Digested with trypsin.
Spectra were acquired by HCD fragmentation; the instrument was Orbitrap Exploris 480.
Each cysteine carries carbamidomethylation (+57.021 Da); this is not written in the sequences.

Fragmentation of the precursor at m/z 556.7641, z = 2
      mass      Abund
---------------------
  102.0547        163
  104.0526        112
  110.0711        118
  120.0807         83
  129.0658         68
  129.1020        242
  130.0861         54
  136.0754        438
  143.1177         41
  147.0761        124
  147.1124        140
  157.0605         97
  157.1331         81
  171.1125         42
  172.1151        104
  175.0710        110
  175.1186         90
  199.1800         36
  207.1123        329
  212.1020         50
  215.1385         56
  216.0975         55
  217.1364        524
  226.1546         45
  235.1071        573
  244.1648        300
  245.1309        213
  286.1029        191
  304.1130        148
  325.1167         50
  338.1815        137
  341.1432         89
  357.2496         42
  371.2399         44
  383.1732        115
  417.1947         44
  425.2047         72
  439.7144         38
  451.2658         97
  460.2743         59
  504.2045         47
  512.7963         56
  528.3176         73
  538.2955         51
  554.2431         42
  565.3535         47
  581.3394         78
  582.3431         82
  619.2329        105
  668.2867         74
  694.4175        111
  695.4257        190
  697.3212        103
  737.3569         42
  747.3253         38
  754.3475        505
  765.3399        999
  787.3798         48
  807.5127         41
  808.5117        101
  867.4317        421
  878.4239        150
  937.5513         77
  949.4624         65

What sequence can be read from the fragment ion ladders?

A neutral mass of 1111.514 Da follows from the precursor at m/z 556.7641 with charge 2+.

Stepping through the y ions from the C-terminus, beginning from water plus a proton (19.018):
y1 147.1124: +128.0946 = K
y3 425.2047: +278.0923 = a gap that may be D + Y, or F + M, or M + M(+15.99) (this step gives no order)
y4 554.2431: +129.0384 = E
y5 668.2867: +114.0436 = N
y6 765.3399: +97.0532 = P
y7 878.4239: +113.0840 = L/I
y8 949.4624: +71.0385 = A
Taking the last y ion from MH+ leaves 163.06 = Y

Combined: YALPNE[278.0923 Da]K. These steps give only the mass of each gap. I and L are not distinguished.

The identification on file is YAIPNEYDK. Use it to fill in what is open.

278.0923: YD, 278.090 by calculation
The whole peptide comes to 1111.519 Da, against 1111.514 measured.

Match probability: 99%
Peak assignments:
y6	765.3399
b2	235.1071
Y immonium	136.0754
a2	207.1123
y1-H2O	129.1020
E immonium	102.0547
y7	878.4239
y1	147.1124
y6^2	383.1732
internal PNEYD	619.2329
internal PNE	341.1432
y5	668.2867
y3	425.2047
y8	949.4624
y1-NH3	130.0861
internal PNEY	504.2045
y4	554.2431
y7^2	439.7144
y6-H2O	747.3253
Likely interfering peptide: SSEILSHIPK [z=2] - b2 175.0710, y2 244.1648, b3 304.1130, y3 357.2496, b4 417.1947, y5 581.3394